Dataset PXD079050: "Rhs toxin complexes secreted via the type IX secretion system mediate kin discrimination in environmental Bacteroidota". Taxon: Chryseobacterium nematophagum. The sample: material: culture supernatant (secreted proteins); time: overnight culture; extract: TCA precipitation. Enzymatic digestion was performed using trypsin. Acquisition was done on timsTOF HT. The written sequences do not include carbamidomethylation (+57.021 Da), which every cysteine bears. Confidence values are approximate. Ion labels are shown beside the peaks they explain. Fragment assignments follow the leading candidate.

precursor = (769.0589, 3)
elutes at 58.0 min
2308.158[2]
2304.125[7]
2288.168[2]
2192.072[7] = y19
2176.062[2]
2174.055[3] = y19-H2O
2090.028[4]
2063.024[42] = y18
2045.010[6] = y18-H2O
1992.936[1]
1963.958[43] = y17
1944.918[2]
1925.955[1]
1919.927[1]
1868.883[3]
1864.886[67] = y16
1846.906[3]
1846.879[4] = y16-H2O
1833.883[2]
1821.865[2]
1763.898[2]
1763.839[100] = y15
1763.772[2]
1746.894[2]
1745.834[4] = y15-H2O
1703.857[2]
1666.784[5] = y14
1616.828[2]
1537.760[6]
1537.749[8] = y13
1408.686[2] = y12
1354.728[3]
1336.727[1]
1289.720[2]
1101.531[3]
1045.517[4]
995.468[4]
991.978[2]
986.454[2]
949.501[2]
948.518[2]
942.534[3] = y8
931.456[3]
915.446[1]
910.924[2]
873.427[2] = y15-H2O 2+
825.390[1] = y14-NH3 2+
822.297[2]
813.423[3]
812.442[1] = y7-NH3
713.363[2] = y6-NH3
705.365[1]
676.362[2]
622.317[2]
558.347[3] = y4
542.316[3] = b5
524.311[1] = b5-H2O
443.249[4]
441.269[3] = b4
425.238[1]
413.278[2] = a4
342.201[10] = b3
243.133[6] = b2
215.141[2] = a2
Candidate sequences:
  LEVVTPEEYMGDIVGDLNRR (high)
Formula: C99H161N27O34S
Calculated mass: 2304.1420 Da
Precursor error: +5.6 ppm
Protein match: Elongation factor G (fusA, A0A3M7LG00)
Organism: Chryseobacterium nematophagum
Neutral mass: 2304.155 Da
Order taken from the database: Y9-D12, I13-D16, L17-R20